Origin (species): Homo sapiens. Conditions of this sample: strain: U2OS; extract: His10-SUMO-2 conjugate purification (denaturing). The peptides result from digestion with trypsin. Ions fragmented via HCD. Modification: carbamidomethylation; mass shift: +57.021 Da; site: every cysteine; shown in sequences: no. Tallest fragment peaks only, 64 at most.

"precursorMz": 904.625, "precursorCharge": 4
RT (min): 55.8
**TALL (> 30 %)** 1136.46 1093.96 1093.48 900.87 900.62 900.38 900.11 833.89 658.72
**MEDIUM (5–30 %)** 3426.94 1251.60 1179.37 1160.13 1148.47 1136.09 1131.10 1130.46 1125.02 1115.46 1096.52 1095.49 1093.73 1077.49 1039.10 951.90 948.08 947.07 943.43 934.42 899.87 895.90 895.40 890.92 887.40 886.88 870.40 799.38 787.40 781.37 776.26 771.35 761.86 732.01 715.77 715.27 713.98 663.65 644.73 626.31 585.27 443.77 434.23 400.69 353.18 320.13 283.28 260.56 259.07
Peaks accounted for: b3-H2O at 320.13, y5 at 585.27, b11++ at 658.72, b12++ at 715.27, b12++ iso1 at 715.77, y6 at 771.35, b6 at 776.26, y15++ at 886.88, precursor-H2O++++ at 899.87, precursor-NH3++++ at 900.11, y25+++ at 947.07, y9 at 1093.48, b20++ at 1115.46, b10 at 1179.37
Sequence: HAEYCDGCGEHIGLDQGQMAYEGQHWHASDR selected as M+1
Conf.: 85%
Next best: HAEYCDGCGEHIGLDQ(+0.98)GQMAYEGQHWHASDR (prob. 5%)
Chemical formula: C150H212N48O52S3; Calculated monoisotopic mass: 3613.4582 Da; Matched intensity: 35%; Backbone bonds with an ion: 9 of 30; Source protein: Prickle planar cell polarity protein 3 (PRICKLE3, O43900); Order not shown by the fragments: H1-D6, G7-E10, G13-Q16, G17-A20, Y21-E22, G23-H25, H27-R31